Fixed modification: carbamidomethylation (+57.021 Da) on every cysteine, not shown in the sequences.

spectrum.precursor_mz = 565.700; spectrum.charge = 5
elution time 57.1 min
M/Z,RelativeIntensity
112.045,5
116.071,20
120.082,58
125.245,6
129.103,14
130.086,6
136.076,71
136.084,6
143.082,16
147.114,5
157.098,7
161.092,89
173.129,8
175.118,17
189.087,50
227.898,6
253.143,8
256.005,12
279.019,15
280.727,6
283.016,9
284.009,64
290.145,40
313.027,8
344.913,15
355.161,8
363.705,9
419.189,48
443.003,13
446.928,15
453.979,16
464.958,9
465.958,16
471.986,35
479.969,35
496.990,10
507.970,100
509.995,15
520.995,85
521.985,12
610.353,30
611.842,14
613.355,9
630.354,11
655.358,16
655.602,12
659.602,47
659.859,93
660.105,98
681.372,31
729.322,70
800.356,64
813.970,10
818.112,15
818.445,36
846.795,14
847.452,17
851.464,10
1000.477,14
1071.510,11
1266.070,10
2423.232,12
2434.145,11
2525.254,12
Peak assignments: 120.082 Imm-F; 136.076 Imm-Y; 161.092 a2; 175.118 y1; 189.087 b2; 290.145 y2; 355.161 b4-H2O; 419.189 y3; 729.322 y5; 800.356 y6; 818.112 y20^3+; 818.445 y20^3+ isotope; 1000.477 y8; 1071.510 y9
Plausible peptides:
1. TSPSN(deam)FKVRFFVLTKASLAYFEDR [fairly confident]
PTMs: deamidation on N5
Matched intensity: 36%
Cleavages seen: 9 of 23
Source protein: Tyrosine-protein kinase ITK/TSK (ITK, Q08881)
Location: 21-44
Species: Homo sapiens
Observed mass: 2823.464 Da

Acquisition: The material is from Homo sapiens. Digested with trypsin. Peptide fragmentation: HCD.